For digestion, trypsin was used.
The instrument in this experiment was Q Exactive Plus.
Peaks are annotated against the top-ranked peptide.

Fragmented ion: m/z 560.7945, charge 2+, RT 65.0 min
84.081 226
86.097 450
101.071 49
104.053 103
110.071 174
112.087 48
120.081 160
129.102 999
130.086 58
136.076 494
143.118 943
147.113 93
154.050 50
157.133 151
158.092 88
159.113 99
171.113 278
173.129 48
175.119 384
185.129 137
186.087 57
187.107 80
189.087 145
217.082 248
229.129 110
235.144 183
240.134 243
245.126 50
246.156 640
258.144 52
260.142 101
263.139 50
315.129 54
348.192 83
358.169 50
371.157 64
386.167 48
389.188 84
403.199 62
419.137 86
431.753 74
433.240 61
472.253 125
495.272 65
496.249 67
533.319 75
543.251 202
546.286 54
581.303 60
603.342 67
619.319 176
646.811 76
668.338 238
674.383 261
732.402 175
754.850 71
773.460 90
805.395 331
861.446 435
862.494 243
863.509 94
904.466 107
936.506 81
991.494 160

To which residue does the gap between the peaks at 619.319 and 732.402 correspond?
The residue matching the gap of 113.083 is leucine or isoleucine (L/I), residue mass 113.084.

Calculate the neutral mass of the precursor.
Mass (neutral) 1119.574 Da, computed as (m/z − 1.00728) × 2.

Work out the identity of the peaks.
175.119 y1
246.156 y2
472.253 y4
619.319 y5
732.402 y6
861.446 y7
495.272 y8²⁺
260.142 b2
389.188 b3
158.092 y1-NH3
229.129 y2-NH3
358.169 y3-NH3
84.081 imm. K-NH3
86.097 imm. L/I
104.053 imm. M
112.087 imm. R-NH3
120.081 imm. F

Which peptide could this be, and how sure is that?
#1 MKEIFPEAR, confident
Probably co-isolated: LAYVAAVNTAK, 2+, precursor 560.82. Ions: y1 147.113, b2 185.129, b3 348.192, y4 433.240, y6 603.342, y7 674.383